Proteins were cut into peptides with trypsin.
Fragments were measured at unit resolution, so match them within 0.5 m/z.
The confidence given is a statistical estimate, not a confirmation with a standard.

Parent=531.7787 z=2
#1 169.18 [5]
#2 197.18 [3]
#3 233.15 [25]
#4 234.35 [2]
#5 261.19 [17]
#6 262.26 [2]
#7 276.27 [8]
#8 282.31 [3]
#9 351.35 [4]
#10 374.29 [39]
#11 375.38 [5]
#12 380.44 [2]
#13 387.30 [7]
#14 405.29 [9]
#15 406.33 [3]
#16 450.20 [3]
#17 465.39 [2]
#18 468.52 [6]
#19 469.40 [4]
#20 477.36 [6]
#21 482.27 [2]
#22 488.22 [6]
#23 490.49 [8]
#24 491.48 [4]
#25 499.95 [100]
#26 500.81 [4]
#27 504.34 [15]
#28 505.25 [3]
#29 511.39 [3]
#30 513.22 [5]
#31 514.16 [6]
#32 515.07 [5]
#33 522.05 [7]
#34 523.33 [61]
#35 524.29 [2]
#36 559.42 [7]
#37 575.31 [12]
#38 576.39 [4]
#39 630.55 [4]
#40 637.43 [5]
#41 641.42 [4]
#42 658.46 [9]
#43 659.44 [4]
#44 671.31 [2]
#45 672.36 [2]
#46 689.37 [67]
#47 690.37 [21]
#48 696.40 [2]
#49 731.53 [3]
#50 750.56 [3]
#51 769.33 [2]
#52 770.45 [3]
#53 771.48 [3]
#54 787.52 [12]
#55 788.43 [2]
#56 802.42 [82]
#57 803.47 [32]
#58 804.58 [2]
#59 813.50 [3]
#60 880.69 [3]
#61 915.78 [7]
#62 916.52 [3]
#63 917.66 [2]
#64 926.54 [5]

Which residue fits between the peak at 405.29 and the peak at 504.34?
Subtraction gives 99.05, which matches the residue mass of valine (V) (99.07).

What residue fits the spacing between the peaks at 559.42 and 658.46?
The match is valine (V): gap 99.04, residue mass 99.07.

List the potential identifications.
M[+15.9949]LLNAVEEK - 0.99

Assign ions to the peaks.
233.15 [a2], 261.19 [b2], 276.27 [y2], 374.29 [b3], 375.38 [b3 13C], 387.30 [y3-18], 405.29 [y3], 406.33 [y3 13C], 504.34 [y4], 505.25 [y4 13C], 559.42 [b5], 575.31 [y5], 576.39 [y5 13C], 641.42 [b6-17], 658.46 [b6], 659.44 [b6 13C], 689.37 [y6], 690.37 [y6 13C], 770.45 [b7-17], 787.52 [b7], 788.43 [b7 13C], 802.42 [y7], 803.47 [y7 13C], 916.52 [b8], 917.66 [b8 13C]

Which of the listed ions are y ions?
y2, y3, y4, y5, y6 and y7.

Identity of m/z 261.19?
The annotation at m/z 261.19 is b2, which stands for the first 2 residues (ML), charge 1+.